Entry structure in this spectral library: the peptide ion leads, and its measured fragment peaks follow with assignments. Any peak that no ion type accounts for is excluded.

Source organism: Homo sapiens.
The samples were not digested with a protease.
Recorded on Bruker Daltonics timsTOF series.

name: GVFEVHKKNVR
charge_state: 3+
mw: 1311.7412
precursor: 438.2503
mass: [277.114, 386.220, 388.224, 516.319, 517.314, 569.825, 627.391, 644.417, 764.442, 781.473, 880.544, 991.561, 1009.580, 1156.648]
intensity: [23, 35, 43, 250, 23, 29, 29, 446, 26, 423, 251, 74, 228, 999]
assignment: ["int. FE", "y9^3", "y3", "y4", "y4 13C", "b10^2", "y5-NH3", "y5", "y6-NH3", "y6", "y7", "y8-H2O", "y8", "y9"]
Estimated probability: 99%

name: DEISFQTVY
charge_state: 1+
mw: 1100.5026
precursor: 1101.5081
mass: [363.160, 445.189, 464.214, 510.247, 574.241, 640.297, 657.319, 702.295, 720.312, 793.365, 803.347, 821.360, 892.440, 902.419, 920.418]
intensity: [230, 380, 98, 234, 519, 154, 274, 412, 221, 173, 999, 586, 134, 317, 203]
assignment: ["int. SFQ", "b4", "int. SFQT", "y4", "b5-H2O", "y5-NH3", "y5", "b6-H2O", "b6", "a7", "b7-H2O", "b7", "a8", "b8-H2O", "b8"]
Estimated probability: 99%

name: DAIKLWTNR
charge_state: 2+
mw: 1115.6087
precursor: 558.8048
mass: [390.204, 410.238, 428.253, 501.296, 541.327, 549.795, 550.298, 576.284, 689.367, 727.416, 800.439, 810.426, 817.463, 828.447, 930.544, 942.495, 1116.606]
intensity: [84, 25, 59, 24, 126, 52, 95, 659, 999, 19, 65, 17, 678, 24, 224, 14, 842]
assignment: ["y3", "b4-H2O", "b4", "y8^2", "b5", "prec-H2O^2", "prec-NH3^2", "y4", "y5", "b6", "y6-NH3", "b7-H2O", "y6", "b7", "y7", "b8", "prec"]
Estimated probability: 99%

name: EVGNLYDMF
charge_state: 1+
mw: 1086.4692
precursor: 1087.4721
mass: [297.127, 382.165, 383.160, 391.192, 392.176, 400.179, 485.271, 486.267, 495.251, 496.244, 506.217, 513.261, 575.216, 648.328, 658.313, 659.300, 676.325, 688.296, 773.342, 774.326, 791.351, 841.338, 859.350, 905.365, 922.398, 1069.471, 1070.442]
intensity: [94, 169, 244, 101, 266, 238, 256, 86, 999, 481, 101, 688, 112, 276, 157, 267, 532, 194, 148, 401, 676, 91, 128, 253, 250, 77, 264]
assignment: ["y2", "b4-H2O", "b4-NH3", "int. NLY", "int. LYD", "b4", "a5", "a5 13C", "b5-H2O", "b5-NH3", "int. NLYD", "b5", "y4", "a6", "b6-H2O", "b6-NH3", "b6", "y5", "b7-H2O", "b7-NH3", "b7", "y7-H2O", "y7", "b8-NH3", "b8", "prec-H2O", "prec-NH3"]
Estimated probability: 99%

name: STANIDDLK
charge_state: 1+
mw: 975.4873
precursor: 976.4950
mass: [374.161, 375.212, 458.188, 459.245, 470.221, 487.252, 490.247, 586.321, 602.270, 603.318, 699.290, 700.321, 717.308, 788.409, 802.393, 813.379, 830.381, 872.437, 958.482]
intensity: [161, 88, 65, 68, 194, 237, 551, 75, 180, 312, 198, 510, 999, 320, 124, 80, 189, 54, 547]
assignment: ["b4", "y3", "int. NIDD", "a5", "b5-NH3", "b5", "y4", "y5-NH3", "b6", "y5", "b7-H2O", "y6-NH3", "b7", "y7", "a8", "b8-NH3", "b8", "y8-NH3", "prec-H2O"]
Estimated probability: 99%